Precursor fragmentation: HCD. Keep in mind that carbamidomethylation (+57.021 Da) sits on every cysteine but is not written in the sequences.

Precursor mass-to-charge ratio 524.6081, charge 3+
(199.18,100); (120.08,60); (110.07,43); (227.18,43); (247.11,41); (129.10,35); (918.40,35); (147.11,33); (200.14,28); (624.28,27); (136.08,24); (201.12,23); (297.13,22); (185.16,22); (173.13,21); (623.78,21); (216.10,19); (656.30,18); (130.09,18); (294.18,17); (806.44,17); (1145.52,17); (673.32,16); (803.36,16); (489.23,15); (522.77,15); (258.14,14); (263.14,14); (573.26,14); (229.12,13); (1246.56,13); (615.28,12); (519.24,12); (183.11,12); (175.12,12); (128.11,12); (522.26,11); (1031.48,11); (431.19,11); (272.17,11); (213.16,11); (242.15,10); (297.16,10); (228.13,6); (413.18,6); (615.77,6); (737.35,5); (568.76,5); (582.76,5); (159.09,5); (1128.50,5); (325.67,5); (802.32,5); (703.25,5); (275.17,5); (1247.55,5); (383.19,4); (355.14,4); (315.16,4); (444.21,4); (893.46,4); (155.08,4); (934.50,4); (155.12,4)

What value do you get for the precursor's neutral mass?
Taking the proton mass 1.00728 off the m/z and then multiplying by 3 gives 1570.802 Da.

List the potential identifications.
ILVTNLDFHDEQK 99%

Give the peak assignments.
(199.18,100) a2; (120.08,60) imm F; (110.07,43) imm H; (227.18,43) b2; (247.11,41) none; (129.10,35) y1-H2O; (918.40,35) y7; (147.11,33) y1; (200.14,28) internal NL-CO; (624.28,27) y10(2+) isotope; (136.08,24) none; (201.12,23) internal VT; (297.13,22) none; (185.16,22) internal LV-CO; (173.13,21) internal VT-CO; (623.78,21) y10(2+); (216.10,19) internal TN; (656.30,18) y5; (130.09,18) y1-NH3; (294.18,17) none; (806.44,17) none; (1145.52,17) y9; (673.32,16) y11(2+); (803.36,16) y6; (489.23,15) none; (522.77,15) none; (258.14,14) y2-NH3; (263.14,14) none; (573.26,14) y9(2+); (229.12,13) internal LD; (1246.56,13) y10; (615.28,12) y10-NH3(2+); (519.24,12) y4; (183.11,12) internal VT-H2O; (175.12,12) none; (128.11,12) none; (522.26,11) none; (1031.48,11) y8; (431.19,11) none; (272.17,11) none; (213.16,11) internal LV; (242.15,10) none; (297.16,10) internal VTN-H2O; (228.13,6) internal NL; (413.18,6) none; (615.77,6) none; (737.35,5) none; (568.76,5) none; (582.76,5) none; (159.09,5) none; (1128.50,5) y9-NH3; (325.67,5) none; (802.32,5) none; (703.25,5) none; (275.17,5) y2; (1247.55,5) none; (383.19,4) none; (355.14,4) none; (315.16,4) internal VTN; (444.21,4) internal TNLD; (893.46,4) none; (155.08,4) none; (934.50,4) none; (155.12,4) none

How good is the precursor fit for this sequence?
The computed m/z is 524.6070; the error is therefore +2.1 ppm.

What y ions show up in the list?
y1, y2, y4, y5, y6, y7, y8, y9, y10 and y11.

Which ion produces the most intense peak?
At m/z 199.18 the ion is a2, which denotes the first 2 residues (IL), charge 1+, minus CO.

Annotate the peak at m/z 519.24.
The peak at m/z 519.24 is y4: the last 4 residues (DEQK), charge 1+.